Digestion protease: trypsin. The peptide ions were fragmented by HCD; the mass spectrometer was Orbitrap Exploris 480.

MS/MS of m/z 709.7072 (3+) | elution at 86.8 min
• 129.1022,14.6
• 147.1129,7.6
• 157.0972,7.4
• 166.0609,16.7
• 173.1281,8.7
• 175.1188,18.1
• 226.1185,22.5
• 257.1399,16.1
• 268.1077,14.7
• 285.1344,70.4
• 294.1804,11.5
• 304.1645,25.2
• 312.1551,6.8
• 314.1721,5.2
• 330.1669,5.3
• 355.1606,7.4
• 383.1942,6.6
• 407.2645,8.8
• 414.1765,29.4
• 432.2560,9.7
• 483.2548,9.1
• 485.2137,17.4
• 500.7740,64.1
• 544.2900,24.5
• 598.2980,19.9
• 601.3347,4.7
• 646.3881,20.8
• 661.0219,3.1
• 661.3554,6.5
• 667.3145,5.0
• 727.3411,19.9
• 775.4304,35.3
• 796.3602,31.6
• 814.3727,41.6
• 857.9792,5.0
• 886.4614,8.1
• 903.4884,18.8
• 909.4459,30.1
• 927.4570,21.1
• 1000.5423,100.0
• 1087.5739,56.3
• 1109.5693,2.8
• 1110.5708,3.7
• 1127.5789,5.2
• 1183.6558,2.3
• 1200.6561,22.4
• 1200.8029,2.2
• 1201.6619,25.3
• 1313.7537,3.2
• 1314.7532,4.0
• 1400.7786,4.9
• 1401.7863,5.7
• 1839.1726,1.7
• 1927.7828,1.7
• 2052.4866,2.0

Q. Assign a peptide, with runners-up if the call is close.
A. FHEALESILSPQETLKER
Confidence: confident

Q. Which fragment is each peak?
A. 175.12 (y1), 304.16 (y2), 432.26 (y3), 646.39 (y5), 775.43 (y6), 903.49 (y7), 1000.54 (y8), 500.77 (y8^2), 1087.57 (y9), 544.29 (y9^2), 1200.66 (y10), 1400.78 (y12), 285.13 (b2), 414.18 (b3), 485.21 (b4), 598.30 (b5), 727.34 (b6), 814.37 (b7), 927.46 (b8), 1127.58 (b10), 886.46 (y7-NH3), 796.36 (b7-H2O), 909.45 (b8-H2O), 1109.57 (b10-H2O), 257.14 (a2), 226.12 (int PQ), 312.16 (int LES-H2O), 314.17 (int EAL), 330.17 (int LES), 355.16 (int PQE), 1110.57 (b10-H2O 13C), 1201.66 (y10 13C), 1401.79 (y12 13C)

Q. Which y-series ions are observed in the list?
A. y1, y2, y3, y5, y6, y7, y8, y9, y10 and y12.

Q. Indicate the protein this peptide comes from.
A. Mitochondrial genome maintenance exonuclease 1 (MGME1, Q9BQP7), residues 179 to 196.